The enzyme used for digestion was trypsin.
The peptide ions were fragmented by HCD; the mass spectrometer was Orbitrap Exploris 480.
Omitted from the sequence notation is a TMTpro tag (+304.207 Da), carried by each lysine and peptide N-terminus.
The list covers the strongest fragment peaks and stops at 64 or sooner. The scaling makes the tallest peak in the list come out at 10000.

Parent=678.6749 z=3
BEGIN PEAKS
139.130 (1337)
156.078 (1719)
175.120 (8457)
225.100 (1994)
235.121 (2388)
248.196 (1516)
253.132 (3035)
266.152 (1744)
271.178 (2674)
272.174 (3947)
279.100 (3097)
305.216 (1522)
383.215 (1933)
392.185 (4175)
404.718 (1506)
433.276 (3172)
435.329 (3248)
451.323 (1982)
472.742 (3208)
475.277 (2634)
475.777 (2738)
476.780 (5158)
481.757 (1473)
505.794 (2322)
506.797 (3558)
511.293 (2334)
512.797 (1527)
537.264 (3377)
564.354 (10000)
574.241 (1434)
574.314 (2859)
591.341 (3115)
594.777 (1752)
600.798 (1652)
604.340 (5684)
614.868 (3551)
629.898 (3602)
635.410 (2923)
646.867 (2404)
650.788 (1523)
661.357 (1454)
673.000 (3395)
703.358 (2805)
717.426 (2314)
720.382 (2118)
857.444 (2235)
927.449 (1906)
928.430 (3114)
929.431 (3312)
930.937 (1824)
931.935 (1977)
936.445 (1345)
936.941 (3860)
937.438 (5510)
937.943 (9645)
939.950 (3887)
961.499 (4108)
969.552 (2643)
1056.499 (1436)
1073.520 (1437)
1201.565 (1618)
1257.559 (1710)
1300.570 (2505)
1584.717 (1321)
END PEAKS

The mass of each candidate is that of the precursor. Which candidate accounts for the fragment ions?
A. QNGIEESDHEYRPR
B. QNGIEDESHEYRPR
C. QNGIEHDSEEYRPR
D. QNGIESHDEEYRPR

QNGIEDESHEYRPR, labeled B. The b and y ion matches total 9 for A, 13 for B, 9 for C and 8 for D.

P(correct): 99%
Ions assigned:
- y1+, 175.12
- y2+, 272.17
- tag ion, 305.22
- b1+, 433.28
- y7++, 472.74
- y8++, 537.26
- y4-NH3+, 574.31
- y4+, 591.34
- y9++, 594.78
- b3+, 604.34
- y10-NH3++, 650.79
- precursor-NH3+++, 673.00
- y5-NH3+, 703.36
- b4+, 717.43
- y5+, 720.38
- y6+, 857.44
- y7-NH3+, 927.45
- b6+, 961.50
- y8-NH3+, 1056.50
- y8+, 1073.52
- y10-NH3+, 1300.57
- y13-NH3+, 1584.72